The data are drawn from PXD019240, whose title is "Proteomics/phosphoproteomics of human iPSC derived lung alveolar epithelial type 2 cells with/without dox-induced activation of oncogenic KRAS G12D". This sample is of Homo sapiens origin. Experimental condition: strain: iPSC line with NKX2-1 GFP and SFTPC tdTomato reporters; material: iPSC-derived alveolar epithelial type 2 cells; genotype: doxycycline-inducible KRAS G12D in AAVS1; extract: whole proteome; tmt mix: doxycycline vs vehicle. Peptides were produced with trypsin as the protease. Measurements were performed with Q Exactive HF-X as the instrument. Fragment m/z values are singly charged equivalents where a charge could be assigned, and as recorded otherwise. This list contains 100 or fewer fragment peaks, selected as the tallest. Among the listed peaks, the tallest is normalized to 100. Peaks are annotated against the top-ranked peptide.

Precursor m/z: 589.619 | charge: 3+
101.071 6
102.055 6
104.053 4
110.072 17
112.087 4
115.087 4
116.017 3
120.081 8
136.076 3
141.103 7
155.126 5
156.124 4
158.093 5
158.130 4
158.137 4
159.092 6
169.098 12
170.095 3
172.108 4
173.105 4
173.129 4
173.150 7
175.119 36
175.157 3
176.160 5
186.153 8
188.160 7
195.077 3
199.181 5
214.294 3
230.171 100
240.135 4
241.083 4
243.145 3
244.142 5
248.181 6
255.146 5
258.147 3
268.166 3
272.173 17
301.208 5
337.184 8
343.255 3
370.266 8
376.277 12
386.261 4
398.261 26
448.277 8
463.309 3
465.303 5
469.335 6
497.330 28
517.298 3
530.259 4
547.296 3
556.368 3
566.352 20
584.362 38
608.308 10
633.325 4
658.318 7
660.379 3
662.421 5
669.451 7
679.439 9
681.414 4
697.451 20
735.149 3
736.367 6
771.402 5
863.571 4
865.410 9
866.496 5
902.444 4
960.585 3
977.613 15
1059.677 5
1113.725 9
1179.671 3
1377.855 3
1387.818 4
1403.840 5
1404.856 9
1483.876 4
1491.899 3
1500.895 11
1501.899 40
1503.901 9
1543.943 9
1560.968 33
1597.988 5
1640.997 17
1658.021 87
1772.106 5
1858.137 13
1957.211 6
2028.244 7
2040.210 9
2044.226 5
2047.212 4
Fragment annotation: 230.171 tag ion, 175.119 y1, 272.173 y2, 608.308 b3, 865.410 b5, 120.081 immonium F, 448.277 b2, 658.318 y5, 736.367 b4, 102.055 immonium E, 101.071 immonium Q, 771.402 y6, 255.146 y2-NH3, 301.208 b1, 158.093 y1-NH3, 104.053 immonium M, 112.087 immonium R-NH3, 902.444 y7, 530.259 y4
Interpretation: (tmt)-AFC(cam)QEMLQEEPR, probability 90%
Modifications: a TMT 6/10/11-plex tag on the N-terminus and carbamidomethylation on C3; Elemental formula: C72[13C]4H120N19[15N]O24S2; Intensity explained: 26%; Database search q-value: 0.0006; From protein: Retinol dehydrogenase 14 (RDH14, Q9HBH5); Position in protein: 124-135; Organism: Homo sapiens; Precursor neutral mass: 1765.835 Da; Order not fixed by the main ion series: none